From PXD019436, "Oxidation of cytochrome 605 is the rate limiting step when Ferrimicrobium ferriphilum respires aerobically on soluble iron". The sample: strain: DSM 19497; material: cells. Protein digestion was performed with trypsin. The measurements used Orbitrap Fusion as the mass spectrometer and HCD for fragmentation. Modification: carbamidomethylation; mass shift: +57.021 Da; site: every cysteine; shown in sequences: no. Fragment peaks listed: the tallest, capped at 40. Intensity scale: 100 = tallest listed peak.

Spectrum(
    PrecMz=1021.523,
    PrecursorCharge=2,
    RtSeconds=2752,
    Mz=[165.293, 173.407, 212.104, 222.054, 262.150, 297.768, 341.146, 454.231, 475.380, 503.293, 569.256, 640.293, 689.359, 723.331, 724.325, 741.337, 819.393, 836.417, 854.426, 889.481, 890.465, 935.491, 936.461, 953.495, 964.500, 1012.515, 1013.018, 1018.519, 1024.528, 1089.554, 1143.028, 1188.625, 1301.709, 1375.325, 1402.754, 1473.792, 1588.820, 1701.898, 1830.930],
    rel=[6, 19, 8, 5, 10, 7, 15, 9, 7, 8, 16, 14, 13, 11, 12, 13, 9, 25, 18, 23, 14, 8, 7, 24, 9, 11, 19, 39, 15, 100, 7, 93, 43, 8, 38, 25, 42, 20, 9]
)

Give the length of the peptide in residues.
Peptide length = 19 residues.

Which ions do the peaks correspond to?
262.150 -> y2; 503.293 -> y4; 689.359 -> y6; 889.481 -> y8; 1018.519 -> y9; 1089.554 -> y10; 1188.625 -> y11; 1301.709 -> y12; 1402.754 -> y13; 1473.792 -> y14; 1588.820 -> y15; 1701.898 -> y16; 1830.930 -> y17; 964.500 -> y18(2+); 212.104 -> b2; 341.146 -> b3; 454.231 -> b4; 569.256 -> b5; 640.293 -> b6; 741.337 -> b7; 854.426 -> b8; 953.495 -> b9; 1024.528 -> b10; 723.331 -> b7-H2O; 724.325 -> b7-NH3; 836.417 -> b8-H2O; 935.491 -> b9-H2O; 936.461 -> b9-NH3; 1012.515 -> precursor-H2O(2+); 1013.018 -> precursor-NH3(2+)

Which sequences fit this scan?
1. NPELDATLVAQ[+0.9840]SIADQISR [good, 95%]